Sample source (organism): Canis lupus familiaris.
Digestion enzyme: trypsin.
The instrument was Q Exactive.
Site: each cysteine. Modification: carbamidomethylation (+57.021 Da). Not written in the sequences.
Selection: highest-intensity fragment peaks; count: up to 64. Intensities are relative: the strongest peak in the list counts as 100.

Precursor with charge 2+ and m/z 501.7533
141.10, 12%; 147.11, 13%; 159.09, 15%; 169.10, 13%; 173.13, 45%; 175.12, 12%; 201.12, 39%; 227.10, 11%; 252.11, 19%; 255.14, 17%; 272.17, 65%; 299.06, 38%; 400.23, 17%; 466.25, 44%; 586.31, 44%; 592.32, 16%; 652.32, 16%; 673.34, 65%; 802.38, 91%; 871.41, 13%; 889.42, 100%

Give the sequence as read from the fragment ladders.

The precursor, m/z 501.7533 with charge state 2+, has neutral mass 1001.492 Da.

y ions in order from the C-terminus, measured from water plus a proton (19.018):
y1 175.12: +156.10 = R
y2 272.17: +97.05 = P
y3 400.23: +128.06 = Q
y4 586.31: +186.08 = W
y5 673.34: +87.03 = S
y6 802.38: +129.04 = E
y7 889.42: +87.04 = S
MH+ exceeds the last y ion by 113.08, corresponding to L/I

The assignment is LSESWQPR, and calculation gives its mass as 1001.493 Da. The ladders do not distinguish L from I.

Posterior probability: 99%
Peaks accounted for:
* 889.42 = y(7)
* 802.38 = y(6)
* 272.17 = y(2)
* 673.34 = y(5)
* 173.13 = a(2)
* 586.31 = y(4)
* 201.12 = b(2)
* 400.23 = y(3)
* 255.14 = y(2)-NH3
* 159.09 = imm. W
* 871.41 = y(7)-H2O
* 175.12 = y(1)